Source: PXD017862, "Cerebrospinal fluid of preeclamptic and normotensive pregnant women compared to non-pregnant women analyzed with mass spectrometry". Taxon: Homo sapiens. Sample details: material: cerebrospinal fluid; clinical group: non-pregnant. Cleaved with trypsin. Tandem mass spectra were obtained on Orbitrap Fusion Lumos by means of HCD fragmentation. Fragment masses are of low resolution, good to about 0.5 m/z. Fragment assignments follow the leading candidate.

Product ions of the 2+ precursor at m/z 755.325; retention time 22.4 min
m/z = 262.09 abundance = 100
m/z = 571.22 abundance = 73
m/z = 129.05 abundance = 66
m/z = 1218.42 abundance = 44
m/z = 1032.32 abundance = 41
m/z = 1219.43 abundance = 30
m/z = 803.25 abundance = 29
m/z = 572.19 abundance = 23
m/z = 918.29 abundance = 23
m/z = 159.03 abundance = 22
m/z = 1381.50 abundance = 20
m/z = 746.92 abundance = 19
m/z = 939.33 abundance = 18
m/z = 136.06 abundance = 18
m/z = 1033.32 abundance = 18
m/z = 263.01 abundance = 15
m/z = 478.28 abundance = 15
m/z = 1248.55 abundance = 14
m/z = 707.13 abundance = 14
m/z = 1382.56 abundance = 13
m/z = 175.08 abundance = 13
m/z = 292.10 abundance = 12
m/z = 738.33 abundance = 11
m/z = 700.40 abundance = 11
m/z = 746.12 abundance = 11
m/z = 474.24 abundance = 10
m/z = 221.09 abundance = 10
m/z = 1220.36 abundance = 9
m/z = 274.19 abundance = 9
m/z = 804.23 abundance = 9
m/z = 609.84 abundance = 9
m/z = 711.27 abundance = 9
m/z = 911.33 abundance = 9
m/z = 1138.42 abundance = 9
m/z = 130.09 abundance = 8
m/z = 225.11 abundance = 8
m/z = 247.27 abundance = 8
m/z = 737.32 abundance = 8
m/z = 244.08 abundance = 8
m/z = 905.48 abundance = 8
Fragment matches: 136.06 Imm-Y, 159.03 Imm-W, 175.08 y1, 244.08 y2-H2O, 262.09 y2, 274.19 b2-H2O, 292.10 b2, 474.24 y4, 478.28 b3, 571.22 y5, 572.19 y5 iso1, 609.84 y10++, 700.40 y6, 707.13 b5, 746.12 precursor-H2O++, 803.25 y7, 804.23 y7 iso1, 911.33 a7, 918.29 y8, 939.33 b7, 1032.32 y9, 1033.32 y9 iso1, 1218.42 y10, 1219.43 y10 iso1, 1248.55 b10, 1381.50 y11, 1382.56 y11 iso1
Plausible peptides:
  KYWNDCEPPDSR (firm)
Formula: C65H92N18O22S
Monoisotopic mass: 1508.6354 Da
Backbone bonds with an ion: 10 of 11
Neutral mass: 1508.635 Da
Residues the ladder does not order: P9-D10